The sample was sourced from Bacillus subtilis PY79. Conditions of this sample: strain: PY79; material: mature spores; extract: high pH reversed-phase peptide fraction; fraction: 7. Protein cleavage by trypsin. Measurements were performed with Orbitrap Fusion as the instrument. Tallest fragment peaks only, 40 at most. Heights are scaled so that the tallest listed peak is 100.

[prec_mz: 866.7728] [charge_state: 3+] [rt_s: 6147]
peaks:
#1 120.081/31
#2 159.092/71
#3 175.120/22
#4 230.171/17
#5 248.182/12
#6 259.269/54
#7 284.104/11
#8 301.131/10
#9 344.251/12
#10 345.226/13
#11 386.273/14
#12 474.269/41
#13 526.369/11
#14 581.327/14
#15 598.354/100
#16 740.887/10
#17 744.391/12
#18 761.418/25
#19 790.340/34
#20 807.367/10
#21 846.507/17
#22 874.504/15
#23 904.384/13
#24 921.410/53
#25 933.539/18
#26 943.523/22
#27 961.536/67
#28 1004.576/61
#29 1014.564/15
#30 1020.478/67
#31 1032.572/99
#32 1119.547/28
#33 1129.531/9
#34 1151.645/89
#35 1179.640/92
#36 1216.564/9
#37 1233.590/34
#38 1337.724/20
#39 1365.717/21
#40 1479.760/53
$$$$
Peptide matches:
- [TMT6plex]-RPDYISAFWNVVNW[Dioxidation]DEVAR, 90%
Mods: a TMT 6/10/11-plex tag on the N-terminus and dioxidation on W14
Matched intensity: 91%
Bond coverage: 15 of 18
Protein: Superoxide dismutase [Mn] (sodA, P54375)
Location: 178-196
Protein's organism: Bacillus subtilis
Precursor neutral mass: 2597.297 Da
Order not fixed by the main ion series: P2-D3, W14-D15, V17-A18
Ion assignments:
- y1, 175.12
- y3, 345.23
- y4, 474.27
- y6, 807.37
- y7, 921.41
- y8, 1020.48
- y9, 1119.55
- y10, 1233.59
- b1, 386.27
- b3, 598.35
- b4, 761.42
- b5, 874.50
- b6, 961.54
- b7, 1032.57
- b8, 1179.64
- b9, 1365.72
- b10, 1479.76
- y6-17, 790.34
- y7-17, 904.38
- y10-17, 1216.56
- b3-17, 581.33
- b4-17, 744.39
- b6-18, 943.52
- b7-18, 1014.56
- a5, 846.51
- a6, 933.54
- a7, 1004.58
- a8, 1151.65
- a9, 1337.72
- internal-WN, 301.13
- F immonium, 120.08
- W immonium, 159.09
- cleaved tag, 230.17